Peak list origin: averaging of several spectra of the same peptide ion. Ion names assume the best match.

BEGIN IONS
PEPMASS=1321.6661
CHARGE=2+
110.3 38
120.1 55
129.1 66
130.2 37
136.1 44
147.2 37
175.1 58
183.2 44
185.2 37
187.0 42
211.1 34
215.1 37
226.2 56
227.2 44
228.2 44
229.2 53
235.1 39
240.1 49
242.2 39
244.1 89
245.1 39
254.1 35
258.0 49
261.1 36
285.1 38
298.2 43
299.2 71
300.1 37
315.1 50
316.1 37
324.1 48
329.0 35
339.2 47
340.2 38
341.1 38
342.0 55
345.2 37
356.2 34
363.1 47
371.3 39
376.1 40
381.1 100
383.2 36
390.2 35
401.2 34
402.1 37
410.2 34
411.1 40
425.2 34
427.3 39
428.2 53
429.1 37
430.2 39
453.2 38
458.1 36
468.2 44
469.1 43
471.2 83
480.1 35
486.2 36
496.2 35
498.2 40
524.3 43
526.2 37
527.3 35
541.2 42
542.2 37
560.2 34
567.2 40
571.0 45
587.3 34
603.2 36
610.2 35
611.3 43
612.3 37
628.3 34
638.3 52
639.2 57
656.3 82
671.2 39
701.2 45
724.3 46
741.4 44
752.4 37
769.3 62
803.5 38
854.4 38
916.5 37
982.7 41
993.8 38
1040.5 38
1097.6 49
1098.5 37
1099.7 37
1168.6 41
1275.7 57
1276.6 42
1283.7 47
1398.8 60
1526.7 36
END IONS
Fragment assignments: 147.2 (y1); 244.1 (y2); 381.1 (y3); 567.2 (y4); 1040.5 (y9); 1097.6 (y10); 1168.6 (y11); 1283.7 (y12); 1398.8 (y13); 1526.7 (y14); 299.2 (b3); 428.2 (b4); 541.2 (b5); 656.3 (b6); 769.3 (b7); 916.5 (b8); 129.1 (y1-H2O); 226.2 (y2-H2O); 410.2 (b4-H2O); 638.3 (b6-H2O); 110.3 (Imm-H); 120.1 (Imm-F); 1098.5 (y10 iso1)
Plausible peptides:
1. LGQELDLFSIQDDAGGGLVFWHPK: confident, 99%
Formula: C122H180N30O36
Theoretical neutral mass: 2641.3177 Da
Share of listed intensity explained: 28%
Bonds covered: 16 of 23
Order not shown by the fragments: L1-Q3, S9-I10, G16-F20

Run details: The sample is from Zea mays. MS/MS fragmentation: HCD. Fragment tolerance: 0.5 m/z.